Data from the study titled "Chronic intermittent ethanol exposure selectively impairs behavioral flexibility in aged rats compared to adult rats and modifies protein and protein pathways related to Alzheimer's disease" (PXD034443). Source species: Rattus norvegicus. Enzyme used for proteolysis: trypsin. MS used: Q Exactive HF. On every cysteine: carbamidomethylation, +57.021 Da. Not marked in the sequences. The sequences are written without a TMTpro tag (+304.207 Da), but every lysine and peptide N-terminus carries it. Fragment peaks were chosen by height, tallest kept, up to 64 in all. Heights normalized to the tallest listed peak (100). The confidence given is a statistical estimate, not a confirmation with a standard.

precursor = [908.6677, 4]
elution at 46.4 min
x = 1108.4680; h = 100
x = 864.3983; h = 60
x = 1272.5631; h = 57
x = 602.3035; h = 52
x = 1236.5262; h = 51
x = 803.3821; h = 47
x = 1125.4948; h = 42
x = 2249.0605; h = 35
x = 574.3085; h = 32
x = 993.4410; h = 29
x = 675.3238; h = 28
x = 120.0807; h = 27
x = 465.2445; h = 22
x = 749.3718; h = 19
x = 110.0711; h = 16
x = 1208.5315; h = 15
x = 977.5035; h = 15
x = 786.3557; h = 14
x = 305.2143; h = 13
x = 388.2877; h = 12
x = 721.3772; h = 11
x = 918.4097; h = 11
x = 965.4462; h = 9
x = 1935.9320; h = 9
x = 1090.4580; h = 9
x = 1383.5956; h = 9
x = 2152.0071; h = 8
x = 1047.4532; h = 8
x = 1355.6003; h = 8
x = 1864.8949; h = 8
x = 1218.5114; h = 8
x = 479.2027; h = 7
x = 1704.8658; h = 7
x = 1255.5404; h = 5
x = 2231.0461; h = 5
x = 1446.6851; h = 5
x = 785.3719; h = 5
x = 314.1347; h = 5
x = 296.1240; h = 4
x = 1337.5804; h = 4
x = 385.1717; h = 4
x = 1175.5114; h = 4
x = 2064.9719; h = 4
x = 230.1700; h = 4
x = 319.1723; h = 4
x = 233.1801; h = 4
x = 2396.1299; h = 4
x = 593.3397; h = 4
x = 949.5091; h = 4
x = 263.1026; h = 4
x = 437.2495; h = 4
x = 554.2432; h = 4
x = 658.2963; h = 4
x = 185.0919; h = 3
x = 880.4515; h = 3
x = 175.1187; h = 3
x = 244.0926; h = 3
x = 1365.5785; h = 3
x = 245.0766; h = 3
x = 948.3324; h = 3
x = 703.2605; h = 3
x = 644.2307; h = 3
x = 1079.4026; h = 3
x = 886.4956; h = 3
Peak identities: 110.0711 = imm H | 120.0807 = imm F | 175.1187 = y1 | 185.0919 = PS internal | 244.0926 = DQ internal | 245.0766 = DE internal | 263.1026 = FD internal | 296.1240 = PSE-H2O internal | 305.2143 = cleaved tag | 314.1347 = PSE internal | 319.1723 = y3 | 385.1717 = PSEA internal | 437.2495 = a1 | 465.2445 = b1 | 479.2027 = y4 | 574.3085 = a2 | 593.3397 = CK internal | 602.3035 = b2 | 658.2963 = y6-NH3 | 675.3238 = y6 | 721.3772 = a3 | 749.3718 = b3 | 785.3719 = y7-H2O | 786.3557 = y7-NH3 | 803.3821 = y7 | 864.3983 = b4 | 918.4097 = y8 | 965.4462 = a5 | 977.5035 = PSEACK internal | 993.4410 = b5 | 1047.4532 = y9 | 1090.4580 = b6-H2O | 1108.4680 = b6 | 1175.5114 = y10 | 1208.5315 = a7 | 1218.5114 = b7-H2O | 1236.5262 = b7 | 1255.5404 = y11-NH3 | 1272.5631 = y11 | 1355.6003 = a8 | 1365.5785 = b8-H2O | 1383.5956 = b8 | 1704.8658 = y12 | 1864.8949 = y13 | 1935.9320 = y14 | 2064.9719 = y15 | 2152.0071 = y16 | 2231.0461 = y17-H2O | 2249.0605 = y17 | 2396.1299 = y18
Suggested sequence: CHFDEDQFPSEACKPQEDQPVCSGR
P(correct): 99%
PTMs: only the fixed ones | Calculated monoisotopic mass: 3630.6423 Da | Mass error: -0.2 ppm | Explained intensity: 89% | Cleavages seen: 22 of 24 | Protein: Integrin beta (Itgb8, A0ABK0L719) | Species: Rattus norvegicus